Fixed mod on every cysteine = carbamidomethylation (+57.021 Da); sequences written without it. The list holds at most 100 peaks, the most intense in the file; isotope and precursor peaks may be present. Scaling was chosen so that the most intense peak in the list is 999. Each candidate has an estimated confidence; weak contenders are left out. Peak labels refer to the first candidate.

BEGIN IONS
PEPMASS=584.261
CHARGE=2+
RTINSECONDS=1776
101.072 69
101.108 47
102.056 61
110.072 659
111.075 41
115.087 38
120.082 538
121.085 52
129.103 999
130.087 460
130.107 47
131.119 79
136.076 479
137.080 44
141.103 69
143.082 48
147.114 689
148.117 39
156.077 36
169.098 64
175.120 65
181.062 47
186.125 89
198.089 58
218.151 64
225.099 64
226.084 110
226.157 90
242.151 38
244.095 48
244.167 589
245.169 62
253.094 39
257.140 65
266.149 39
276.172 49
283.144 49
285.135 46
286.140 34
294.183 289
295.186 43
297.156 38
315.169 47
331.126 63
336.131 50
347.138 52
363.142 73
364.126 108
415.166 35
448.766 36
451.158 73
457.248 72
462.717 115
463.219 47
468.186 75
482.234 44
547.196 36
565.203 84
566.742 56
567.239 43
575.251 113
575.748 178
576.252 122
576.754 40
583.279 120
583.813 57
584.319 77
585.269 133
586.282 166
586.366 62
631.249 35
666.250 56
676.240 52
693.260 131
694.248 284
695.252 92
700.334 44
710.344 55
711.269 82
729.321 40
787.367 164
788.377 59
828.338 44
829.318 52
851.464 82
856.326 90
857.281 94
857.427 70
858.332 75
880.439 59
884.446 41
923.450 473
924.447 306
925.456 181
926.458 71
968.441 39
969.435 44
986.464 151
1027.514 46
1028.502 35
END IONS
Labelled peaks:
147.114	y1
294.183	y2
457.248	y3
700.334	y5
787.367	y6
462.717	y7++
244.095	b2
468.186	b4
711.269	b6
129.103	y1-H2O
130.087	y1-NH3
276.172	y2-H2O
285.135	y4-NH3++
226.084	b2-H2O
363.142	b3-H2O
364.126	b3-NH3
451.158	b4-NH3
565.203	b5-NH3
693.260	b6-H2O
694.248	b6-NH3
347.138	b6-H2O++
856.326	b7-H2O
101.072	a1
575.251	precursor-H2O++
575.748	precursor-NH3++
225.099	int. HS
253.094	int. DH
331.126	int. SNE
101.108	imm(K)
102.056	imm(E)
110.072	imm(H)
120.082	imm(F)
136.076	imm(Y)
111.075	imm(H) iso1
121.085	imm(F) iso1
130.107	y1-H2O iso1
137.080	imm(Y) iso1
148.117	y1 iso1
295.186	y2 iso1
463.219	y7++ iso1
576.252	precursor-NH3++ iso1
576.754	precursor-NH3++ iso2
695.252	b6-NH3 iso1
788.377	y6 iso1
Candidates, best first: {"QDHSNEYFK": "high, 99%"}
Modified residues: none; Matched intensity: 60%; Bond coverage: 6 of 8; Protein: Erp5p (ERP5, A0A1D8PF48); Organism: Candida albicans; Order not shown by the fragments: Q1-D2, N5-E6

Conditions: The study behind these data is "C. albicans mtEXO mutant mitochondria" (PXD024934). organism=Candida albicans. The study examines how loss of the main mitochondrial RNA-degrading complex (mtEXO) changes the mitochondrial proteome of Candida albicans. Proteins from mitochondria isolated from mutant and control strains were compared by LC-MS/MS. Recorded for this sample: material: isolated mitochondria; extract: FASP trypsin digest. Protease for the digest: trypsin. Recorded with HCD fragmentation (instrument: LTQ Orbitrap Elite).